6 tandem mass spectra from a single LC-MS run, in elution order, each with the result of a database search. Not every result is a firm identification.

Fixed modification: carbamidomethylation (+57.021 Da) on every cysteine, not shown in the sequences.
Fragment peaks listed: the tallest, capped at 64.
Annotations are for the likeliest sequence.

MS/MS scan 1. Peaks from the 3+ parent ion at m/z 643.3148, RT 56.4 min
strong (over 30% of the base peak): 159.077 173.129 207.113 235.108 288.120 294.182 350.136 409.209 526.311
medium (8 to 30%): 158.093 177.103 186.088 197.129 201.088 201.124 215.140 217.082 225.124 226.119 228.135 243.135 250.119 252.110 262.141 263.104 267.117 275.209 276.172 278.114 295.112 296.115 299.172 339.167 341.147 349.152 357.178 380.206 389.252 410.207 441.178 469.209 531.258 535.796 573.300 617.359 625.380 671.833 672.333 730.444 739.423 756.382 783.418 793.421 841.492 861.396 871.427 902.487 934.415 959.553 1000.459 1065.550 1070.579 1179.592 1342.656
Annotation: y2+ +KK at 275.209, y3+ +N at 389.252, y4+ +H at 526.311, y5+ +V at 625.380, y6+ +N at 739.423, y7+ +Y at 902.487, y8+ +Y at 1065.550, y9+ +N at 1179.592, y10+ +Y at 1342.656, y10++ at 671.833, b2+ +SA at 159.077, b3+ +E at 288.120, int. LNA at 299.172, int. ELN-H2O at 339.167, int. NAY at 349.152, int. ELN at 357.178, int. HNK at 380.206, int. YNY at 441.178, y10++ iso1 at 672.333
Leading candidate: SAELNAYNYYNVHNKK
Match confidence: 99%
Also possible: none found
Error: +0.1 ppm; Share of listed intensity explained: 31%; Cleavages seen: 11 of 15; Peptide ends: one end was not made by the enzyme; Residues the ladder does not order: S1-A2, L4-A6

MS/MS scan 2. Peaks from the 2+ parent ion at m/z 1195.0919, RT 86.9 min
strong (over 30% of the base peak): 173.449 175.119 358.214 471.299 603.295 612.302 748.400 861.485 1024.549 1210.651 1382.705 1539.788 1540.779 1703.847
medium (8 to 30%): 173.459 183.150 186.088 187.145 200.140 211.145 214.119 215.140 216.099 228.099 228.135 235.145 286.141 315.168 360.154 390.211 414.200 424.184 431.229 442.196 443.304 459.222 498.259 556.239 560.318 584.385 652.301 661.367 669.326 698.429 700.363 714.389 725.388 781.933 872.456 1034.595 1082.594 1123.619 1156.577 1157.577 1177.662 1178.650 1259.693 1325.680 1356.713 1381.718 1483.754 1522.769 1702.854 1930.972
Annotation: y1+ +R at 175.119, y4+ +SGA at 390.211, y6+ +GI at 560.318, y7+ +T at 661.367, y8+ +S at 748.400, y9+ +L at 861.485, y10+ +Y at 1024.549, y11+ +V at 1123.619, y12+ +S at 1210.651, y13+ +N[Deamidated] at 1325.680, y14+ +G at 1382.705, y15+ +T at 1483.754, y16+ +G at 1540.779, y17+ +Y at 1703.847, y19+ +NL at 1930.972, b4+ at 360.154, b5+ +V at 459.222, y16-H2O+ at 1522.769, y23-H2O++ at 1157.577, b3-H2O+ at 228.099, b5-NH3+ at 442.196, b6-NH3+ at 556.239, b7-NH3+ at 669.326, a5+ at 431.229, int. NL-CO at 200.140, int. NV at 214.119, int. TN at 216.099, int. NL at 228.135, int. TNV at 315.168
Leading candidate: GSTNVNLYGTGN[Deamidated]SVYLSTGISGAR
Match confidence: 99%
Also possible: none found
Error: +5.7 ppm; Share of listed intensity explained: 55%; Cleavages seen: 16 of 23; Residues the ladder does not order: G1-N4, N6-L7, G19-I20, S21-A23

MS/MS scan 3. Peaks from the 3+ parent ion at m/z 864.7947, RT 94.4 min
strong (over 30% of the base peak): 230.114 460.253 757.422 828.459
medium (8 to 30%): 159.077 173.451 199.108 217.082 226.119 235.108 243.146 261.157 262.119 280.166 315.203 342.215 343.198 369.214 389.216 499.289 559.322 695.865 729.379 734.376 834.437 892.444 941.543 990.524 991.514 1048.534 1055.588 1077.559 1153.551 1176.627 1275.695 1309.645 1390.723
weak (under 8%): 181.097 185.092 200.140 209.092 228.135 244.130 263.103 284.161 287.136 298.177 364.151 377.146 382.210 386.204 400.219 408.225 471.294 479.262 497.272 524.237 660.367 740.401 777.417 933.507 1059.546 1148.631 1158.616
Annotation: y2+ +NK at 261.157, y4+ +GA at 389.216, y5+ +A at 460.253, y6+ +V at 559.322, y6++ at 280.166, y7+ +T at 660.367, y8+ +P at 757.422, y9+ +A at 828.459, y10+ +I at 941.543, y11+ +N at 1055.588, b2+ +TG at 159.077, b3+ +A at 230.114, b4+ +I at 343.198, b5+ +G at 400.219, b6+ +V at 499.289, b10+ at 990.524, b11+ +S at 1077.559, b12+ +V at 1176.627, b13+ +V at 1275.695, b14+ +D at 1390.723, b14++ at 695.865, y2-H2O+ at 243.146, y2-NH3+ at 244.130, y8-NH3+ at 740.401, b5-H2O+ at 382.210, b11-H2O+ at 1059.546, b12-H2O+ at 1158.616, a4+ at 315.203, a6+ at 471.294, a12+ at 1148.631, int. PT-H2O at 181.097, int. PT at 199.108, int. NI-CO at 200.140, int. NI at 228.135, int. YA at 235.108, int. FN at 262.119, int. DF at 263.103, int. PTV at 298.177, int. APTV at 369.214, int. DFN at 377.146, int. PTVAGA at 497.272
Leading candidate: TGAIGVYAK[Methyl]DSVVDFNIAPTVAGANK
Match confidence: 75%
Also possible: TGAIGVYAKD[Methyl]SVVDFNIAPTVAGANK (prob. 10%)
Localization is not certain.

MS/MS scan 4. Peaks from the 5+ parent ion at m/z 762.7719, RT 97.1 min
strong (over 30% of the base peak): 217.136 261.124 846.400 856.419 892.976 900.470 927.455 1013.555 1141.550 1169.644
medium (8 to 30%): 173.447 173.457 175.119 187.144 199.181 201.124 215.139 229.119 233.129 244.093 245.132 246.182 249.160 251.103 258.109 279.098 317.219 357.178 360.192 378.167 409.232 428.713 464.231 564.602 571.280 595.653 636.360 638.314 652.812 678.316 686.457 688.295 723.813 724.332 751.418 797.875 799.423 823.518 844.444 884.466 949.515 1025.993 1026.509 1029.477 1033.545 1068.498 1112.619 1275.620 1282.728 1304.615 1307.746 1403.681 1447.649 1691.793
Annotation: y2+ +VK at 246.182, y3+ +A at 317.219, y11+ at 1275.620, y11++ at 638.314, y13++ +GN[Deamidated] at 724.332, y14++ +F at 797.875, y15+ +P at 1691.793, y15++ at 846.400, y15+++ at 564.602, y18++ +PYV at 1025.993, b8+ at 856.419, b8++ at 428.713, b9+ +A at 927.455, b9++ at 464.231, b11+ +VD at 1141.550, b11++ at 571.280, b12+ +Y at 1304.615, b12++ at 652.812, b13+ +V at 1403.681, int. AGD at 244.093, int. EAG at 258.109, int. VEQ at 357.178, int. PYV at 360.192, int. VDY at 378.167
Leading candidate: VIRDEAGDAVDYVVEQPYVPFGN[Deamidated]NDDRTDELAVK
Match confidence: 90%
Also possible: none found
Error: +4.3 ppm; Share of listed intensity explained: 40%; Cleavages seen: 12 of 33; Residues the ladder does not order: V1-D8, V10-D11, V14-Q16, P17-V19, G22-N23, N24-L31, V33-K34

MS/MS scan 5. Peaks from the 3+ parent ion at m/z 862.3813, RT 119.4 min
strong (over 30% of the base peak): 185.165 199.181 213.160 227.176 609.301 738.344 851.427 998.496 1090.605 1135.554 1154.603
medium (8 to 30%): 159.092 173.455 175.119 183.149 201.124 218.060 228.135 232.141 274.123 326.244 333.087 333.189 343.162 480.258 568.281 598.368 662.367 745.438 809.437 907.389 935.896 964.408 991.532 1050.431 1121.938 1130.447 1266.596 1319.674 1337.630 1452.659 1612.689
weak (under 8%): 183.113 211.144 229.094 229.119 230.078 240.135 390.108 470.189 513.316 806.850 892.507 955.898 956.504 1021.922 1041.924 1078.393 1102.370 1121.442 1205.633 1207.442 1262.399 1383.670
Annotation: y1+ +R at 175.119, y2+ +G at 232.141, y3+ +T at 333.189, y4+ +F at 480.258, y5+ +E at 609.301, y6+ +E at 738.344, y7+ +I at 851.427, y8+ +F at 998.496, y9+ +H at 1135.554, y9++ at 568.281, y10+ +M at 1266.596, y11+ +A at 1337.630, y12+ +D at 1452.659, y13+ +C at 1612.689, y13++ at 806.850, y15++ +SN at 907.389, y16++ +G at 935.896, y17++ +G at 964.408, y18++ +N[Deamidated] at 1021.922, y19++ +G at 1050.431, y20++ +C at 1130.447, b2+ +VL at 213.160, b3+ +I at 326.244, y17-NH3++ at 955.898, y19-NH3++ at 1041.924, y20-H2O++ at 1121.442, y20-NH3++ at 1121.938, a2+ at 185.165, int. LI-CO at 199.181, int. CG at 218.060, int. LI at 227.176, int. GN[Deamidated]G at 230.078, int. IC at 274.123, int. CGN[Deamidated] at 333.087, int. NCD at 390.108
Leading candidate: VLICGN[Deamidated]GGSNCDAMHFIEEFTGR
Match confidence: 99%
Also possible: none found
Error: +2.9 ppm; Share of listed intensity explained: 75%; Cleavages seen: 20 of 22; Residues the ladder does not order: V1-L2, S9-N10

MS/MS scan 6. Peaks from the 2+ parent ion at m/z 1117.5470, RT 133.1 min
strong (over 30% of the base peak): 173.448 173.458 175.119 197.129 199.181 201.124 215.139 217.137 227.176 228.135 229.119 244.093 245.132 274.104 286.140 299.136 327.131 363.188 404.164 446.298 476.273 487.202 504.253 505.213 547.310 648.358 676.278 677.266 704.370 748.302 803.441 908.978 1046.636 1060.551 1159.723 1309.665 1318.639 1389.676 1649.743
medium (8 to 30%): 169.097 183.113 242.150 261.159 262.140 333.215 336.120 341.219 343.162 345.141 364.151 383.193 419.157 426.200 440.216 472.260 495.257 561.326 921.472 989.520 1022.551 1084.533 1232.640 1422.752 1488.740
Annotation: y1+ +R at 175.119, y6+ at 504.253, y8+ +TV at 704.370, y9+ +V at 803.441, y10+ +W at 989.520, y10++ at 495.257, y11+ +A at 1060.551, y13+ +EE at 1318.639, y16+ +DSE at 1649.743, b2+ +ML at 245.132, b4+ +IN at 472.260, a2+ at 217.137
Leading candidate: MLINIDSEEEAWVTVGSAGGR
Match confidence: 90%
Also possible: none found
Error: +4.9 ppm; Share of listed intensity explained: 17%; Cleavages seen: 10 of 20; Residues the ladder does not order: M1-L2, I3-N4, D6-E8, T14-V15, G16-G20

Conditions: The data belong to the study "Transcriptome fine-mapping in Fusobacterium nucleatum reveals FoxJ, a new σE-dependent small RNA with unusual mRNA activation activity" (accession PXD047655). The biological material was derived from Fusobacterium nucleatum subsp. nucleatum ATCC 23726. Sample conditions: strain: ATCC 23726; material: cells; genome: NZ_CP028109.1. Cleaved with trypsin. The measurements used Orbitrap Fusion as the mass spectrometer and HCD for fragmentation.